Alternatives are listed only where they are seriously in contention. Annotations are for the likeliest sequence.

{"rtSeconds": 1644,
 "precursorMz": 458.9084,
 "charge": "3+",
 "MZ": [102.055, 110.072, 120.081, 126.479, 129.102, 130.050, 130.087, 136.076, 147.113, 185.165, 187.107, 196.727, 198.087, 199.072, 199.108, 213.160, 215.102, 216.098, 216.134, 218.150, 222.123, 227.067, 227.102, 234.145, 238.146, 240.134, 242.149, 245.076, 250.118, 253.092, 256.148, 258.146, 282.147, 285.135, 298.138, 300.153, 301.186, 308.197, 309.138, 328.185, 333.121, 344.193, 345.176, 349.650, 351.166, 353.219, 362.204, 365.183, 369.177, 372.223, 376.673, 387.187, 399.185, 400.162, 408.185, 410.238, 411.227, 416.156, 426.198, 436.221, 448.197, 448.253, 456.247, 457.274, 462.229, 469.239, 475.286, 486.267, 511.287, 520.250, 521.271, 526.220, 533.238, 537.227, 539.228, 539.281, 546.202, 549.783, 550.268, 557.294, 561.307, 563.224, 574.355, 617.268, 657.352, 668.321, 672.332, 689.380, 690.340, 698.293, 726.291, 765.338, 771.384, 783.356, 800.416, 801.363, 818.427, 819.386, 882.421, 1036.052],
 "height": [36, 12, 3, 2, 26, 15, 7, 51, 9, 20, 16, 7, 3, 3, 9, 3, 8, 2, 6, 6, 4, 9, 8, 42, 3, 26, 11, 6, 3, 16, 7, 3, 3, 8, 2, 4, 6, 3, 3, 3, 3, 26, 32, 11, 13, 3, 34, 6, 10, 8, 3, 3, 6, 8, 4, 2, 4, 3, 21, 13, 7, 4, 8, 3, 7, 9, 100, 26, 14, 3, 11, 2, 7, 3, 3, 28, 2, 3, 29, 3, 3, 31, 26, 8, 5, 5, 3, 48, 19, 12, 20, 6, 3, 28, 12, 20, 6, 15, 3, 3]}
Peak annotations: 102.055 a1 | 129.102 y1-H2O | 130.087 y1-NH3 | 147.113 y1 | 185.165 internal VI-CO | 187.107 internal DV-CO | 198.087 internal QS-H2O | 213.160 internal VI | 215.102 internal DV | 216.098 internal QS | 216.134 y2-H2O | 227.067 internal ED-H2O | 234.145 y2 | 238.146 y4++ | 240.134 b2-H2O | 242.149 internal IQ | 245.076 internal ED | 258.146 b2 | 282.147 internal EGL-H2O | 300.153 internal EGL | 328.185 internal DVI | 344.193 y3-H2O | 345.176 y3-NH3 | 362.204 y3 | 369.177 b3-H2O | 387.187 b3 | 426.198 b4-H2O | 456.247 internal DVIQ | 457.274 y4-H2O | 475.286 y4 | 539.281 b5-H2O | 557.294 b5 | 574.355 y5 | 668.321 b6-H2O | 689.380 y6 | 783.356 b7-H2O | 800.416 y7-H2O | 801.363 b7 | 818.427 y7 | 882.421 b8-H2O
Plausible peptides:
1) EKEGLEDVIQSK [99%]
Mods: none
Calculated mass: 1373.7038 Da
Error: -0.3 ppm
Matched intensity: 56%
Backbone bonds with an ion: 9 of 11
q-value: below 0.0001
Taxon: Sordaria macrospora
Neutral mass: 1373.703 Da
Residues whose order the peaks leave open: E1-K2, G4-L5
Further peaks fit a co-eluting peptide: YFHDYVNAM[+15.9949]AK, 3+, precursor 458.88. Ions: 218.150 y2 | 365.183 y3 | 436.221 y4 | 448.197 b3 | 550.268 y5 | 563.224 b4 | 726.291 b5

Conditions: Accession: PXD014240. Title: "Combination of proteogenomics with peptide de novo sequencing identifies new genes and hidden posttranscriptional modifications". Species: Sordaria macrospora. Experimental condition: strain: R19027 (wild type); genotype: wild type; genome: PRJNA391581; material: mycelium; time: 7 days; medium: BMM liquid medium; method: trypsin digestion, pH 8. The proteins underwent trypsin digestion.